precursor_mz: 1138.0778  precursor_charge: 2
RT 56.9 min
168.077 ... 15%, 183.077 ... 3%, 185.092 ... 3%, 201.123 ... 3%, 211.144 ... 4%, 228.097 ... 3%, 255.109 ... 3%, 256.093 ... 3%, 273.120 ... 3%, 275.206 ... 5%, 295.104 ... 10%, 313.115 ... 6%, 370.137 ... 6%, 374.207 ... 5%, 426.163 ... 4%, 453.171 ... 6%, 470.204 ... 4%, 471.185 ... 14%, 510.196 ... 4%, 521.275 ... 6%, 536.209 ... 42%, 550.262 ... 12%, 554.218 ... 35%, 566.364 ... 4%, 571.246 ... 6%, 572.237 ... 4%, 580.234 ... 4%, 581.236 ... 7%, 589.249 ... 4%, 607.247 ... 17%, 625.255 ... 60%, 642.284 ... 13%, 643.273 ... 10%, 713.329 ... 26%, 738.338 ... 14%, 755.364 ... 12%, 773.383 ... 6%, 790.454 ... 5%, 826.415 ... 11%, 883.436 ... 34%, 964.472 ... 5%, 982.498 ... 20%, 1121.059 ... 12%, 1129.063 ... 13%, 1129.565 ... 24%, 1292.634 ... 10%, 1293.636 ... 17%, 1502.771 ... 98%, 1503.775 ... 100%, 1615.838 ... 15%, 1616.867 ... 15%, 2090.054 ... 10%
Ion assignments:
ion	m/z
y2 +KK	275.206
y4 +C[+57.0215]D	550.262
y5 +Y	713.329
y6 +L	826.415
y7 +G	883.436
y8 +V	982.498
y9 +F	1129.565
y10 +Y	1292.634
y12 +PL	1502.771
y13 +L	1615.838
y19	2090.054
b2 +[+57.0215]-QS	273.120
b6	589.249
b8 +AL	773.383
b12	1293.636
b2-H2O	255.109
b2-NH3	256.093
b3-NH3	313.115
b4-NH3	370.137
b5-H2O	470.204
b5-NH3	471.185
b6-H2O	571.246
b6-NH3	572.237
b7-H2O	642.284
b7-NH3	643.273
b8-H2O	755.364
precursor-H2O^2	1129.063
LP internal	211.144
PLY internal	374.207
PLYF internal	521.275
y12 iso1	1503.775
Peptide matches:
1. [+57.0215]-QSGGTTALPLYFVGLYC[+57.0215]DKK [uncertain, 50%]
Precursor neutral mass: 2274.141 Da

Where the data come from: Organism(s): Homo sapiens. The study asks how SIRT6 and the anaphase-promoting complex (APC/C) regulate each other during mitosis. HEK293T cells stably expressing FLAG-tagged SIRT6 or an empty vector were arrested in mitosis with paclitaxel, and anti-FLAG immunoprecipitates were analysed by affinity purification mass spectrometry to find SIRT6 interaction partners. Recorded for this sample: strain: HEK293T; material: cells; treatment: paclitaxel (mitotic arrest); time: mitosis; medium: DMEM with 10% fetal bovine serum; extract: anti-FLAG immunoprecipitation, in-gel digest. The peptides result from digestion with trypsin. Setup: Q Exactive HF, HCD.